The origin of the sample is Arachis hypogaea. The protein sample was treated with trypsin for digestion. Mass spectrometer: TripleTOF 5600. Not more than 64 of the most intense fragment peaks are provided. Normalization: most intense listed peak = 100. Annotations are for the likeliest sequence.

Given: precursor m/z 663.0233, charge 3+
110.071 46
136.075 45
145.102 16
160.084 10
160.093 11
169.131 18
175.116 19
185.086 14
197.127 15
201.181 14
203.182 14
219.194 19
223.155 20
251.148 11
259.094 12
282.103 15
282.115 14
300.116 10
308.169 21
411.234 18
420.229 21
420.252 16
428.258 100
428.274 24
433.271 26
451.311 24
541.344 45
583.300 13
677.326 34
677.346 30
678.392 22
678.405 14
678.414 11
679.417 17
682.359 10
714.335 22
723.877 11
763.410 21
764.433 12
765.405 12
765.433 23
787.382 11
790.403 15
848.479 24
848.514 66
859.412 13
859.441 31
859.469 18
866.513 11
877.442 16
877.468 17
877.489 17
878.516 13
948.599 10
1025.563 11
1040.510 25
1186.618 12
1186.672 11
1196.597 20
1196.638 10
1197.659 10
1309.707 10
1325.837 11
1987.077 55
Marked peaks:
175.116: y1 +R
428.258: y4 +PVG
541.344: y5 +I
678.405: y6 +H
848.514: y8 +GI
1197.659: y11 +SYV
433.271: b1 +(itraq8)-Q
677.346: b3 +ED
877.468: b5 +LS
1040.510: b6 +Y
1196.597: b8 +VG
1309.707: b9 +I
723.877: b10^2 +H
411.234: y4-NH3
859.441: b5-H2O
1987.077: prec
197.127: int. PV
223.155: int. IH-CO
251.148: int. IH
308.169: int. GIH
110.071: Imm-H
136.075: Imm-Y
Call: (itraq8)-QEDLSYVGIHIPVGR
Confidence: 0.99
Runners-up: nothing close
Protein: Ferredoxin--nitrite reductase, chloroplastic (Ahy_A10g049385, A0A445B721); Residues: 392-406; Protein's organism: Arachis hypogaea; Neutral mass: 1986.048 Da